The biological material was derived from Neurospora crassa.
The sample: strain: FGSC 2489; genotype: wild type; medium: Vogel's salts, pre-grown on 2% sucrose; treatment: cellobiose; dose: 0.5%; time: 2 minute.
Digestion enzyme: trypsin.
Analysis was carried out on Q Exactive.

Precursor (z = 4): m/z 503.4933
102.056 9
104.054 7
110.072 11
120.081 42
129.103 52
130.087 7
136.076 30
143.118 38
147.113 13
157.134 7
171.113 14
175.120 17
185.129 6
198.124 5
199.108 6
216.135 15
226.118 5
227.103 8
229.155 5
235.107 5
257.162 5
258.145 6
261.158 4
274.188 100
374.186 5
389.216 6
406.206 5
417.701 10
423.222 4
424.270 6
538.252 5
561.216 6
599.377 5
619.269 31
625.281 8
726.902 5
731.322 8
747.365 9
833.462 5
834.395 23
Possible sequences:
1) KHNIPTAAYENFSDFEK | 0.90
PTMs: none
Molecular formula: C91H131N23O29
Bonds covered: 5 of 16
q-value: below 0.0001
Species: Neurospora crassa
Neutral mass: 2009.944 Da
Order taken from the database: K1-A8, Y9-F12, F15-E16
Marked peaks:
- 147.113: y1
- 423.222: y3
- 538.252: y4
- 625.281: y5
- 833.462: b8
- 129.103: y1-18
- 130.087: y1-17
- 258.145: y2-18
- 102.056: imm. E
- 110.072: imm. H
- 120.081: imm. F
- 136.076: imm. Y